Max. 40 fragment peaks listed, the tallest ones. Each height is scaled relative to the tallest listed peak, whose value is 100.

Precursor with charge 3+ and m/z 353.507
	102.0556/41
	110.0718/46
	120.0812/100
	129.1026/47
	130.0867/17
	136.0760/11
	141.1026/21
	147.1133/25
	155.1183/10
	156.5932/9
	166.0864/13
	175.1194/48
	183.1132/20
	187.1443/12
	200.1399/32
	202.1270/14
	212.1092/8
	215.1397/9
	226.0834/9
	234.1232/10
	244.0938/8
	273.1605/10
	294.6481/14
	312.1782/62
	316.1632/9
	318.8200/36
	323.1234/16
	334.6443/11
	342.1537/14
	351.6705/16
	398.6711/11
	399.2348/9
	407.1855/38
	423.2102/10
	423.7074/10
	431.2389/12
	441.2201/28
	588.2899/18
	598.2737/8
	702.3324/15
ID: GVAEFNEHR (65%) or GVAENFEHR (20%) or KVM[Oxidation]DQEHR (5%)
Peak assignments, taking the likeliest candidate: 175.1194: y1; 312.1782: y2; 156.5932: y2^2; 441.2201: y3; 702.3324: y5; 351.6705: y5^2; 423.2102: y3-18; 212.1092: y3-18^2; 407.1855: y6-18^2; 129.1026: a2; 200.1399: a3; 226.0834: int. NE-18; 244.0938: int. NE; 102.0556: imm E; 110.0718: imm H; 120.0812: imm F

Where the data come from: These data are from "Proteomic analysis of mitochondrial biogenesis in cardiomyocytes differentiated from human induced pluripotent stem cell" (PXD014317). Species in the dataset: Homo sapiens and Mus musculus. Isolated mitochondria lysed in 4% SDS Tris buffer; 15 µg protein run on SDS-PAGE, whole lane excised, in-gel trypsin digestion, C18 desalting; LC-MS/MS on Q Exactive. The peptides come from proteins digested with trypsin. The experiment used Q Exactive as its mass spectrometer.